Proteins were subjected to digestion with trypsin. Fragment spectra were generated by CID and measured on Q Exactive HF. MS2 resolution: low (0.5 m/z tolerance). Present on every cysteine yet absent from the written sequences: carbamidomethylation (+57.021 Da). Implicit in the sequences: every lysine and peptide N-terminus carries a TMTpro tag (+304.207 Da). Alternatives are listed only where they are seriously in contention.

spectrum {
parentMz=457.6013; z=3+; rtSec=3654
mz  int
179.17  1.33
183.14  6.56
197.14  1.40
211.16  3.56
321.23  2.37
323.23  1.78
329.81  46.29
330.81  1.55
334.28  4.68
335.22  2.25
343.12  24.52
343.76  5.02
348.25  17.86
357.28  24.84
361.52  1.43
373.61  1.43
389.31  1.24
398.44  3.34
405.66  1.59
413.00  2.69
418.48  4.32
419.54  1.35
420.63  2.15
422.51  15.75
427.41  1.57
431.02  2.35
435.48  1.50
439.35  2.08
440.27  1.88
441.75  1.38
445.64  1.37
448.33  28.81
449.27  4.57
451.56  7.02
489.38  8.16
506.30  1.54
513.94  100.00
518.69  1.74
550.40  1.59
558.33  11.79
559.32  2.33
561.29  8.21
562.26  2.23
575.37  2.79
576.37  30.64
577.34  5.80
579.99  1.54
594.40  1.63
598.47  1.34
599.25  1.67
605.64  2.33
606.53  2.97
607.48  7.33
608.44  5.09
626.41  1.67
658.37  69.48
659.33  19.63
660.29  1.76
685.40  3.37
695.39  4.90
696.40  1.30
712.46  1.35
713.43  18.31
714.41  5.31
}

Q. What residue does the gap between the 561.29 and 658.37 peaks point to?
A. The gap equals 97.08 and corresponds to proline (P), which has a residue mass of 97.05.

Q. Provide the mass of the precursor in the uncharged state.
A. Using (m/z − 1.00728) × 3, the mass is 1369.782 Da.

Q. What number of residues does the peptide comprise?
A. The peptide has 9 residues.

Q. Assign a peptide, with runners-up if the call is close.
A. IASHPILCR - 0.99

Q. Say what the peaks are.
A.
* 329.81 = y5++
* 348.25 = b4-H2O++
* 357.28 = b4++
* 398.44 = y6++
* 448.33 = y3+
* 449.27 = y3+ 13C
* 489.38 = b2+
* 558.33 = b3-H2O+
* 559.32 = b3-H2O+ 13C
* 561.29 = y4+
* 562.26 = y4+ 13C
* 576.37 = b3+
* 577.34 = b3+ 13C
* 658.37 = y5+
* 659.33 = y5+ 13C
* 695.39 = b4-H2O+
* 696.40 = b4-H2O+ 13C
* 713.43 = b4+
* 714.41 = b4+ 13C